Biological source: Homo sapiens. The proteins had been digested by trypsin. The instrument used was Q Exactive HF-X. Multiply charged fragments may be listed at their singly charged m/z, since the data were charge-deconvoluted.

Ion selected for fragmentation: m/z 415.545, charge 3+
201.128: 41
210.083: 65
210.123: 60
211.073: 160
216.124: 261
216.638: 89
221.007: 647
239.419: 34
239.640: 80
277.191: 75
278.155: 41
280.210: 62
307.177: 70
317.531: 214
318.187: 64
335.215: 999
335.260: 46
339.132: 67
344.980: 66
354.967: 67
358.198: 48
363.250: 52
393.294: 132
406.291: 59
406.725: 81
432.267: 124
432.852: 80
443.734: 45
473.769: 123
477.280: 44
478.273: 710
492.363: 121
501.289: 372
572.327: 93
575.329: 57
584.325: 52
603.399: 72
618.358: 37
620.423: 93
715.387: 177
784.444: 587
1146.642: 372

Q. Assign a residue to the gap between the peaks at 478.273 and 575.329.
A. The peaks are 97.056 apart, matching proline (P) with residue mass 97.053.

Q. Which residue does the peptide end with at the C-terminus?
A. Arginine (R).

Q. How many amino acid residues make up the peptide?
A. Length: 11 residues.

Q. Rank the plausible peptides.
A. {"SLR(+6)DPAS(ph)PPGR(+6)": 0.99}

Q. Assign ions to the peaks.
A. 216.638 y4 2+; 239.640 b4 2+; 278.155 int R(+6)D; 318.187 y3-NH3; 335.215 y3; 358.198 b7-H3PO4 2+; 363.250 b3; 406.725 b8-H3PO4 2+; 432.267 y4; 473.769 y9-H3PO4 2+; 478.273 b4; 501.289 y5-H3PO4; 572.327 y6-H3PO4; 575.329 b5; 715.387 b7-H3PO4

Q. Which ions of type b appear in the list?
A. b3, b4 and b5.

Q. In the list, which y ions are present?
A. y3 and y4.